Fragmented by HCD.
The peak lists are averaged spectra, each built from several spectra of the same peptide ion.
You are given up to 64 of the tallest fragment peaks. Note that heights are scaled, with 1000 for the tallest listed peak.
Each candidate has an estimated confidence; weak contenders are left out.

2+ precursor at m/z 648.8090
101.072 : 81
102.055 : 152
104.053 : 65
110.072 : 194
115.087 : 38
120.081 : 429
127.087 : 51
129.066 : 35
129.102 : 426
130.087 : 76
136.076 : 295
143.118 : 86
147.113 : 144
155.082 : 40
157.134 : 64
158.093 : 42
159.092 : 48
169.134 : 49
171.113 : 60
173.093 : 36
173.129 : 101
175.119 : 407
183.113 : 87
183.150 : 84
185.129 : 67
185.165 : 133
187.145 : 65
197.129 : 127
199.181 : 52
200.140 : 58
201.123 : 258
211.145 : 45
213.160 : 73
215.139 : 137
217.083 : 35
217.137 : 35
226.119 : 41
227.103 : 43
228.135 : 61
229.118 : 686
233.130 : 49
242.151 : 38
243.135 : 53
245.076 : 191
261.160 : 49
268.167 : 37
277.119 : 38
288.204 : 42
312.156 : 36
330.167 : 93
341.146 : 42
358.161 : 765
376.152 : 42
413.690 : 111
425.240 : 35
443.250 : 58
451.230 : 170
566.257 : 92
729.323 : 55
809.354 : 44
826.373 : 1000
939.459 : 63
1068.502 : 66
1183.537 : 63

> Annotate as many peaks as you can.
imm E (102.06) | imm F (120.08) | y1-NH3 (158.09) | y1 (175.12) | internal IP-CO (183.15) | a2 (201.12) | internal IP (211.15) | internal EI-CO (215.14) | internal DE-CO (217.08) | b2 (229.12) | internal EI (243.14) | internal DE (245.08) | internal FE (277.12) | a3 (330.17) | b3 (358.16) | internal PF[Oxidation]D (376.15) | y6++ (413.69) | y3 (451.23) | y4 (566.26) | y5 (729.32) | y6-NH3 (809.35) | y6 (826.37) | y7 (939.46) | y8 (1068.50) | y9 (1183.54)

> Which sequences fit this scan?
#1 IDEIPF[Oxidation]DFER - 99%

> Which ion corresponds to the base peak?
The m/z 826.373 peak is y6, meaning the last 6 residues (PFDFER), charge 1+.